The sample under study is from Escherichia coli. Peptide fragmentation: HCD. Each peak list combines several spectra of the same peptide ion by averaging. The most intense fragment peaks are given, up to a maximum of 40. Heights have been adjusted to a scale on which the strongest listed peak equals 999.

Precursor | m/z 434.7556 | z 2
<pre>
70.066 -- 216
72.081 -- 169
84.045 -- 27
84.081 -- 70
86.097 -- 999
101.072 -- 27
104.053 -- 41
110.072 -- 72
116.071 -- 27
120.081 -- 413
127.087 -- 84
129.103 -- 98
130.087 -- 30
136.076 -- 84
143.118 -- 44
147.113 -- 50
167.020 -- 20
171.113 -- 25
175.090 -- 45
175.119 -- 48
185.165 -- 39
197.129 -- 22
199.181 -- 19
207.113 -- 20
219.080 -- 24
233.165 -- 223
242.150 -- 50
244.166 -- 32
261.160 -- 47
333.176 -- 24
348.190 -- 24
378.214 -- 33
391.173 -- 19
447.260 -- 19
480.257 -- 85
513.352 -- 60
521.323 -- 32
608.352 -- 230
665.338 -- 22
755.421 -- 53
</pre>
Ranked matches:
#1 LFSAFRK 98%
PTMs: none | Intensity explained: 63% | Bonds covered: 4 of 6 | Protein: Ion-translocating oxidoreductase complex subunit C (rsxC, P77611) | Organism: Escherichia coli | Order taken from the database: A4-R6
Annotation: imm(K-NH3) 84.081, imm(L/I) 86.097, imm(F) 120.081, y1-H2O 129.103, y1-NH3 130.087, y1 147.113, a2 233.165, b2 261.160, b3 348.190, y6²⁺ 378.214, y4 521.323, y5 608.352, y6 755.421